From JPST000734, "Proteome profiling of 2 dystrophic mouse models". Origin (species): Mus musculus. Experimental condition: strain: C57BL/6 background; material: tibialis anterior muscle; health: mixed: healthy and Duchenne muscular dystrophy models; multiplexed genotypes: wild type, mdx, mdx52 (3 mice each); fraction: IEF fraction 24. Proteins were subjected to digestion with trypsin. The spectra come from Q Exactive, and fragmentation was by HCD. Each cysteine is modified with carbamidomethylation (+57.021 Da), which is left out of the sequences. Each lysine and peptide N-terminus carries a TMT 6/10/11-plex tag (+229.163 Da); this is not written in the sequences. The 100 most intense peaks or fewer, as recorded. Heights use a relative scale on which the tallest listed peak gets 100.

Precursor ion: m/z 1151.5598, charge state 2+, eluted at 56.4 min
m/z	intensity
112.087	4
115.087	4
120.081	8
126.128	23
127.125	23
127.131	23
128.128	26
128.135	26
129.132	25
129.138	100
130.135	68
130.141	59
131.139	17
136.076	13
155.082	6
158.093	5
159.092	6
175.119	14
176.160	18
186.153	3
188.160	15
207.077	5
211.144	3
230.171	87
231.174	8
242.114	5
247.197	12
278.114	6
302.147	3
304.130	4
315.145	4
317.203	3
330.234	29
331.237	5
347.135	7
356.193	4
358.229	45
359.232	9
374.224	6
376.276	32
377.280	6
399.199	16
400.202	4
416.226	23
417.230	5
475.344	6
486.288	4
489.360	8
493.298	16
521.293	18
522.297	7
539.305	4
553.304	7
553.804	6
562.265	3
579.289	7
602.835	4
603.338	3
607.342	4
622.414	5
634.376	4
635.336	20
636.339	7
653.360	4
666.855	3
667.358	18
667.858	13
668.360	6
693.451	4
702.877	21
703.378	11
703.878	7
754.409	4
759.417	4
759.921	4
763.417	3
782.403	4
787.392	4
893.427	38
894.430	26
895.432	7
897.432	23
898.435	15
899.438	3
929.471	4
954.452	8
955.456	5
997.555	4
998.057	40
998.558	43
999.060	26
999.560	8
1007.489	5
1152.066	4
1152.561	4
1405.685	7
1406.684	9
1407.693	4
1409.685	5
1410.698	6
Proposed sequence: QYNFDGLNLDWQYPGSR
Est. probability: 0.99
Other possibilities: none
PTMs: only the fixed ones; Molecular formula: C102[13C]4H149N26[15N]O31; Mass error: +1.4 ppm; Share of listed intensity explained: 68%; Cleavages seen: 10 of 16; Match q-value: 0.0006; Order taken from the database: L7-D10, W11-Q12, P14-S16
Peak annotations: y1 at 175.119, y4 at 416.226, y5 at 579.289, y7 at 893.427, y12 at 1405.685, b1 at 358.229, b2 at 521.293, b3 at 635.336, b4 at 782.403, b5 at 897.432, b6 at 954.452, b10 at 1409.685, y1-17 at 158.093, y3-17 at 302.147, y4-17 at 399.199, y5-17 at 562.265, a1 at 330.234, a2 at 493.298, a3 at 607.342, a4 at 754.409, int(PGS) at 242.114, immonium R-17 at 112.087, immonium F at 120.081, immonium Y at 136.076, immonium W at 159.092, intact tag at 230.171, tag reporter at 126.128, tag reporter at 127.125, tag reporter at 127.131, tag reporter at 128.128, tag reporter at 128.135, tag reporter at 129.132, tag reporter at 129.138, tag reporter at 130.135, tag reporter at 130.141, tag reporter at 131.139, intact tag isotope at 231.174, a1 isotope at 331.237, b1 isotope at 359.232, y4-17 isotope at 400.202, y4 isotope at 417.230, b2 isotope at 522.297, b3 isotope at 636.339, y7 isotope at 894.430, y7 2nd isotope at 895.432, b5 isotope at 898.435, b5 2nd isotope at 899.438, b6 isotope at 955.456, y12 isotope at 1406.684, y12 2nd isotope at 1407.693, b10 isotope at 1410.698